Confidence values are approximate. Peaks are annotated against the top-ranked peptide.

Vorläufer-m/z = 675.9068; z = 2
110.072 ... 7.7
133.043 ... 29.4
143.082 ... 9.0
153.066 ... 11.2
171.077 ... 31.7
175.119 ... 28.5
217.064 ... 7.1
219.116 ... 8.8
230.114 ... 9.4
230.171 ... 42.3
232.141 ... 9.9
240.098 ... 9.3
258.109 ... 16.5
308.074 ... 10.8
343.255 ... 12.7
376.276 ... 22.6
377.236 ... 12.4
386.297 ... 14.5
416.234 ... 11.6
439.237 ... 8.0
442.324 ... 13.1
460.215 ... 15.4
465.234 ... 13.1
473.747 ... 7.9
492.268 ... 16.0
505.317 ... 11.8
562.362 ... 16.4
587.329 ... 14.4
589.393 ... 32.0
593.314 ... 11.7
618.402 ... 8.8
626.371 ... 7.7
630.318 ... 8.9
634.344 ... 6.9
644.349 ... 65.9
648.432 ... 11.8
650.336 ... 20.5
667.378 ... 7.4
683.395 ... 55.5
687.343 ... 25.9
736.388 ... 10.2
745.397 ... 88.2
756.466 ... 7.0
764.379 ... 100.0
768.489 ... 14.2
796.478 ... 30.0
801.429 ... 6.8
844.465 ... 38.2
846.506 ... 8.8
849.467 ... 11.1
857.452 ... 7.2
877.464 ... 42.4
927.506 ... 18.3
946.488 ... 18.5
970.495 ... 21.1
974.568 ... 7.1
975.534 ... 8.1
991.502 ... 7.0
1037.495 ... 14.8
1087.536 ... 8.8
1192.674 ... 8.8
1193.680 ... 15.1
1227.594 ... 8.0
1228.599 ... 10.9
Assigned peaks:
m/z 230.17: intact tag
m/z 376.28: y1+
m/z 377.24: b1+
m/z 505.32: y2+
m/z 618.40: y3+
m/z 634.34: b3+
m/z 846.51: b5+
m/z 974.57: y6+
m/z 975.53: b6+
Leading candidate: (+229.16)-FQEVLEK(+229.16) (80%) or (+229.16)-FLVQEEK(+229.16) (10%)

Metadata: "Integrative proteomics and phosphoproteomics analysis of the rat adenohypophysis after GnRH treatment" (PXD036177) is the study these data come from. Organism of origin: Rattus norvegicus. Sample conditions: material: adenohypophysis; multiplexed conditions: negative control and GnRH (gonadorelin) treated. The protease here was trypsin. Instrument = Q Exactive HF; fragmentation = HCD.